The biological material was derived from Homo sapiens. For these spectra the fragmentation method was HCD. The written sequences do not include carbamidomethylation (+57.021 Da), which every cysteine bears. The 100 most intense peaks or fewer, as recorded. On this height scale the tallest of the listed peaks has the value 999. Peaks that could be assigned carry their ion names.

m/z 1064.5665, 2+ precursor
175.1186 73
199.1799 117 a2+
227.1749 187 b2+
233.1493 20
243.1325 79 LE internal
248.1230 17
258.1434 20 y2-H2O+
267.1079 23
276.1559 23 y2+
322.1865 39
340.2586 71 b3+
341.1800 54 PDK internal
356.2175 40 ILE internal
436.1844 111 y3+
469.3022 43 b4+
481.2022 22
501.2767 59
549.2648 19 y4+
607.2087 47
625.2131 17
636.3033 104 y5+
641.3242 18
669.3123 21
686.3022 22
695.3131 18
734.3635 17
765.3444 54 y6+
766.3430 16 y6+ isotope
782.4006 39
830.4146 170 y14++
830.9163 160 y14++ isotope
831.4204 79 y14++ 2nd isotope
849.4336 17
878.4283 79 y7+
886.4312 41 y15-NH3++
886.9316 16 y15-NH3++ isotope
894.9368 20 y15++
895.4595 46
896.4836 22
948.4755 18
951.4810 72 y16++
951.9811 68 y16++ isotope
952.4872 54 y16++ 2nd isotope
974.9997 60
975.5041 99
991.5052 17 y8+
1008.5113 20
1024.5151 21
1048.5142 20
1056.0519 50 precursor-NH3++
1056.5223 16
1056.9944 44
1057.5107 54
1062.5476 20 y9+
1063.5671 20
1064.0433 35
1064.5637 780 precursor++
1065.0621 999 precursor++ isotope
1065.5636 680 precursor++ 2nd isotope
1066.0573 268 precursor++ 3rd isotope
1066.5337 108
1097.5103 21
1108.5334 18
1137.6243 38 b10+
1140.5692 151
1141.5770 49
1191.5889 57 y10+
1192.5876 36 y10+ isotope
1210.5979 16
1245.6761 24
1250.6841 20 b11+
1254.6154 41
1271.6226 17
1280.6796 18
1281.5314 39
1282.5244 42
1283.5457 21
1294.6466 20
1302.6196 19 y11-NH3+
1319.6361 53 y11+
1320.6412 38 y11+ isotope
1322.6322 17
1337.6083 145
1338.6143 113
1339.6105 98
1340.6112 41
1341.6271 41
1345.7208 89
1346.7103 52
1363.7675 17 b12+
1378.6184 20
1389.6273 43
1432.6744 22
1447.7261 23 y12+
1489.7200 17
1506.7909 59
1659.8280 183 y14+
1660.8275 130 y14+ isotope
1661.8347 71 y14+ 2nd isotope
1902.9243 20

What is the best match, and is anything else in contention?
LILEPDKQEALIESLCEK [confident, 99%]

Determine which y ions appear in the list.
y2, y3, y4, y5, y6, y7, y8, y9, y10, y11, y12, y14, y15 and y16.

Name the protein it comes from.
Eukaryotic translation initiation factor 3 subunit M (EIF3M, Q7L2H7), residues 72 to 89.

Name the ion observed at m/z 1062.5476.
Identity of m/z 1062.5476: y9+ - the last 9 residues (ALIESLCEK), charge 1+.

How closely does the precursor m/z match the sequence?
The m/z should be 1064.5639 in theory, so the error is +2.4 ppm.